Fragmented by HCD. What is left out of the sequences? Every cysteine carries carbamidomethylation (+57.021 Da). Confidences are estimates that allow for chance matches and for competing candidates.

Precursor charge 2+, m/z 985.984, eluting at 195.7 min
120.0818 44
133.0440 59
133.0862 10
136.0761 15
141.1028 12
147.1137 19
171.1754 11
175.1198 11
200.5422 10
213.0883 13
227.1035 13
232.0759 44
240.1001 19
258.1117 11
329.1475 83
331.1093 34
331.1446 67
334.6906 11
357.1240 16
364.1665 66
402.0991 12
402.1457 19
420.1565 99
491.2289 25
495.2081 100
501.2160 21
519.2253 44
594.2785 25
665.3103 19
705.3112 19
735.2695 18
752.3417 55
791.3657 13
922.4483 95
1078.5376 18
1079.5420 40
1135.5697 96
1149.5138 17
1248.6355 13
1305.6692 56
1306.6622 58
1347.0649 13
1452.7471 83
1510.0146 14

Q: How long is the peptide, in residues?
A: Residue count: 20.

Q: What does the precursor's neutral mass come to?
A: A neutral mass of 1969.953 Da follows from (m/z − 1.00728) × 2.

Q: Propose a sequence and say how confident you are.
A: STCAVFGLGGVGLSAVMGCK
Confidence in the match: secure

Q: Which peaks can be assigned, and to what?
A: 120.08: imm(F), 133.04: imm(C(cam)), 147.11: y1, 232.08: internal-CA, 331.11: b3-H2O, 331.14: internal-CAV, 364.17: y3, 402.15: b4-H2O, 420.16: b4, 491.23: a5, 495.21: y4, 501.22: b5-H2O, 519.23: b5, 594.28: y5, 665.31: y6, 705.31: b7-H2O, 752.34: y7, 922.45: y9, 1078.54: y11, 1135.57: y12, 1248.64: y13, 1305.67: y14, 1306.66: b14, 1452.75: y15

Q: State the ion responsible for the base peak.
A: Ion y4 is the peak at m/z 495.2081: the last 4 residues (MGCK), charge 1+.

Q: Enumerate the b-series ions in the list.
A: b4, b5 and b14.